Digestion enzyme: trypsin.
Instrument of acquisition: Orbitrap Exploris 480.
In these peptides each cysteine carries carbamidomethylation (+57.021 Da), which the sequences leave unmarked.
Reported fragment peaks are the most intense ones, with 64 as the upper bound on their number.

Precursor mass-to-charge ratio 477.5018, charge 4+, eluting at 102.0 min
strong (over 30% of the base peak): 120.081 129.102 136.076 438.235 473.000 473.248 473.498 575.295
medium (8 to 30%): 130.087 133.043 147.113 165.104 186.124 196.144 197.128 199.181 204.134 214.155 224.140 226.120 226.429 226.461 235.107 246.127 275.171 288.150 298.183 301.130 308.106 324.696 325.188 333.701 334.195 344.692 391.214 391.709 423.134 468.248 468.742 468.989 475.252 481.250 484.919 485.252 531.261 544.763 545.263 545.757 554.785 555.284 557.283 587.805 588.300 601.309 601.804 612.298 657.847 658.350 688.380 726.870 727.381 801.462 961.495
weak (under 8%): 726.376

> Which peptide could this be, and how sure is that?
QLKDKADFCIIHYAGK (firm, 99%)

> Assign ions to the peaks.
y1 (147.113); y2 (204.134); y3 (275.171); y4 (438.235); y5 (575.295); y5²⁺ (288.150); y6 (688.380); y6²⁺ (344.692); y7 (801.462); y8 (961.495); y8²⁺ (481.250); y9²⁺ (554.785); y10²⁺ (612.298); y1-H2O (129.102); y1-NH3 (130.087); y2-H2O (186.124); b2-H2O (224.140); b4-NH3 (468.248); b5-H2O²⁺ (298.183); b6-H2O²⁺ (333.701); b6-NH3²⁺ (334.195); b7-H2O²⁺ (391.214); b7-NH3²⁺ (391.709); b9-H2O²⁺ (544.763); b10-H2O²⁺ (601.309); b11-H2O²⁺ (657.847); b12-H2O²⁺ (726.376); b12-NH3²⁺ (726.870); a2 (214.155); prec-H2O⁴⁺ (473.000); prec-NH3⁴⁺ (473.248); int YA (235.107); int HY (301.130); int FC (308.106); int DFC (423.134); int IHYA (485.252); imm F (120.081); imm C(cam) (133.043); imm Y (136.076); prec-NH3⁴⁺ M+1 (473.498); b9-H2O²⁺ M+1 (545.263); y9²⁺ M+1 (555.284); b11-H2O²⁺ M+1 (658.350)

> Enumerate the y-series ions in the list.
y1, y2, y3, y4, y5, y6, y7, y8, y9 and y10.

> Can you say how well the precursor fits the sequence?
That is an error of +0.5 ppm, since the calculated m/z is 477.5016.

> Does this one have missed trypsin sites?
The missed-cleavage count is 2, with no cut after K3 and K5.